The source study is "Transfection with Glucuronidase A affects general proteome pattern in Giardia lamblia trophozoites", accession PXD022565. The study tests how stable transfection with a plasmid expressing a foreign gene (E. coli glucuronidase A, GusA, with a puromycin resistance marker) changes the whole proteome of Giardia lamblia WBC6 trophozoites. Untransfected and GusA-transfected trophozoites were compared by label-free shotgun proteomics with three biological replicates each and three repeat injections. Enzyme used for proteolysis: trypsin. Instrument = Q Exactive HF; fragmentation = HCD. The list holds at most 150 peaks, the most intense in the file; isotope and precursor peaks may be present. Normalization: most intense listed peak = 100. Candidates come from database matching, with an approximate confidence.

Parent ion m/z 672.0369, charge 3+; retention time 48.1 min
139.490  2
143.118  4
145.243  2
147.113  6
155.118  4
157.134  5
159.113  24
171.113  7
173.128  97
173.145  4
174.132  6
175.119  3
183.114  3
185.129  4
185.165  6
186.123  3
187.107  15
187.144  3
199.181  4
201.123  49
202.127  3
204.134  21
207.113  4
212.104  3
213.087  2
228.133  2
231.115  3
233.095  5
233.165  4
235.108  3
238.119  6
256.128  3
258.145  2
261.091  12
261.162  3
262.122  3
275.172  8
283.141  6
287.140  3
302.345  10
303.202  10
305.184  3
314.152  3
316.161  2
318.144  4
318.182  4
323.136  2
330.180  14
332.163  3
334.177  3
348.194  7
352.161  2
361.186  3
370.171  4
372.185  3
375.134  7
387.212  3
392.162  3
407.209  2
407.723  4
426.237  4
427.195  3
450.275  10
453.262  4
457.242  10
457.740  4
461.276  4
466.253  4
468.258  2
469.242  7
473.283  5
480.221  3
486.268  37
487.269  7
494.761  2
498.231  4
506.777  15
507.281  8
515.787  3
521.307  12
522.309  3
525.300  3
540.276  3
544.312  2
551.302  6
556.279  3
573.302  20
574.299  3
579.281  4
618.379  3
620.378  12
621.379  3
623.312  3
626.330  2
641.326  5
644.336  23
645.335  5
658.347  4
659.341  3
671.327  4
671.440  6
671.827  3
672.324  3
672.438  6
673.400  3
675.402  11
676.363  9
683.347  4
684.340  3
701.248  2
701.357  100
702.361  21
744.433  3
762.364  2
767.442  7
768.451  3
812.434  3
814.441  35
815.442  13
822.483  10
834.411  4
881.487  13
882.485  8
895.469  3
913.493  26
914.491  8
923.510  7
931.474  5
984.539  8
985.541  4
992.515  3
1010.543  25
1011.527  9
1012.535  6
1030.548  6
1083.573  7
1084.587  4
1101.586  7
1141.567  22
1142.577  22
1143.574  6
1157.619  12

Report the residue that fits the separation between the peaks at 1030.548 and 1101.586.
The gap equals 71.038 and corresponds to alanine (A), which has a residue mass of 71.037.

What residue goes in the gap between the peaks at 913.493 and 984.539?
Peak-to-peak difference 71.046; matches alanine (A), residue mass 71.037.

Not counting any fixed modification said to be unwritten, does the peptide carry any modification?
The answer is no.

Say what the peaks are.
143.118,internal VA-CO
147.113,y1+
171.113,internal VA
173.128,a2+
174.132,a2+ 13C
183.114,b2-H2O+
186.123,y2-H2O+
187.107,y2-NH3+
201.123,b2+
202.127,b2+ 13C
204.134,y2+
207.113,internal SF-CO
212.104,internal NP
235.108,internal SF
238.119,internal PAS-H2O
256.128,internal PAS
258.145,y3-NH3+
275.172,y3+
283.141,internal NPA
330.180,b3-H2O+
348.194,b3+
370.171,internal NPAS
372.185,y4-NH3+
407.723,y9++
426.237,internal LTNP
461.276,b4+
469.242,y5-NH3+
486.268,y5+
487.269,y5+ 13C
525.300,internal PASVAV
544.312,b5-H2O+
556.279,y6-NH3+
573.302,y6+
626.330,y7-H2O+
644.336,y7+
645.335,y7+ 13C
658.347,b6-H2O+
659.341,b6-NH3+
676.363,b6+
683.347,y8-H2O+
684.340,y8-NH3+
701.357,y8+
702.361,y8+ 13C
814.441,y9+
815.442,y9+ 13C
913.493,y10+
914.491,y10+ 13C
931.474,b9+
984.539,y11+
985.541,y11+ 13C
1030.548,b10+
1083.573,b11-H2O+
1101.586,b11+

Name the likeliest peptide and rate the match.
1) LSFLTNPASVAVIGASPNAGK (99%)
Probable second peptide in the scan: SVFSTFGTVLSAK/2 at m/z 672.36, with y3+ 305.184, b3+ 334.177, y6+ 618.379, y7+ 675.402, y11+ 1157.619